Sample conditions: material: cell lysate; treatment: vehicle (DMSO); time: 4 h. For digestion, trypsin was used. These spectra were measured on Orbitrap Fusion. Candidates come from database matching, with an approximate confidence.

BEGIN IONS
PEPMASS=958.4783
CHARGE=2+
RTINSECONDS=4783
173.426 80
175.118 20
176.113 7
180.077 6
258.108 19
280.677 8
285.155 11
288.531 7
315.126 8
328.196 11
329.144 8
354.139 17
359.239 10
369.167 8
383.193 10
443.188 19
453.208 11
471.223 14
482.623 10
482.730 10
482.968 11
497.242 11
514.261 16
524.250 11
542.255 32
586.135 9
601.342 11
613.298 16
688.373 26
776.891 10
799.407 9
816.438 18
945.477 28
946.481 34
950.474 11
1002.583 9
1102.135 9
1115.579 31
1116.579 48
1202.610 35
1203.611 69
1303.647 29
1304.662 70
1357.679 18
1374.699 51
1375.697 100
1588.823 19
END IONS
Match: AAN[+0.9840]AGGVATSGLEQSQNALR, 95%
Identified fragments: y1 175.118, b3 258.108, int AGGV 285.155, b4 329.144, y3 359.239, b6 443.188, a7 514.261, b7-H2O 524.250, b7 542.255, y5 601.342, b8 613.298, y6 688.373, y7-NH3 799.407, y7 816.438, y8 945.477, y10 1115.579, y11 1202.610, y12 1303.647, y13-NH3 1357.679, y13 1374.699